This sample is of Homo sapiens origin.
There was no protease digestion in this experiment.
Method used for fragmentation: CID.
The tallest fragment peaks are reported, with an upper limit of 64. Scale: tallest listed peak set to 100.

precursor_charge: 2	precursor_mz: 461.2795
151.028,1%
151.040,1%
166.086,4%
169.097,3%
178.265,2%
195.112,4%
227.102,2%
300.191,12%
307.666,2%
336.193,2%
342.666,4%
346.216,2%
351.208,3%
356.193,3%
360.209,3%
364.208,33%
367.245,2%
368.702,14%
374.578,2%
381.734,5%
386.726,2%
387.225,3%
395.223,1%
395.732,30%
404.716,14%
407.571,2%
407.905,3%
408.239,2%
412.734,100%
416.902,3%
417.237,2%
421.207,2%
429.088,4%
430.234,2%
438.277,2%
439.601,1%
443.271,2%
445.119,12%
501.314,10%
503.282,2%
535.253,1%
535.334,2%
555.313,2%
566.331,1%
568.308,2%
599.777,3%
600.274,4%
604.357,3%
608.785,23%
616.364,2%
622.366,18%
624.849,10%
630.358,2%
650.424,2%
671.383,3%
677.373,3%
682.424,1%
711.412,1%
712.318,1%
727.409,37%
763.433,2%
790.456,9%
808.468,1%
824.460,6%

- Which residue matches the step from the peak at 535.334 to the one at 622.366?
  The spacing comes out at 87.032. That corresponds to serine (S), residue mass 87.032.

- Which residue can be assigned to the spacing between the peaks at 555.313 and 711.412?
  For a gap of 156.099, the match is arginine (R), with residue mass 156.101.

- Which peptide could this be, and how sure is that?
  LPRPASPAL (0.99)

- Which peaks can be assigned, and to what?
  b8²⁺ (395.732), b6 (622.366), y3 (300.191), b8 (790.456), b6-H2O (604.357), b7²⁺ (360.209), b7-H2O²⁺ (351.208), y4 (387.225), y6 (555.313), b3 (367.245), b5 (535.334), b8-H2O²⁺ (386.726), y7 (711.412), y8 (808.468)

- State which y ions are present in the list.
  y3, y4, y6, y7 and y8.

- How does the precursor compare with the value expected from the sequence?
  Theoretical m/z 461.2795; mass error +0.1 ppm.

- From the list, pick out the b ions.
  b3, b5, b6, b7 and b8.

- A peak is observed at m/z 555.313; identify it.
  Peak at m/z 555.313, assigned y6: the last 6 residues (PASPAL), charge 1+.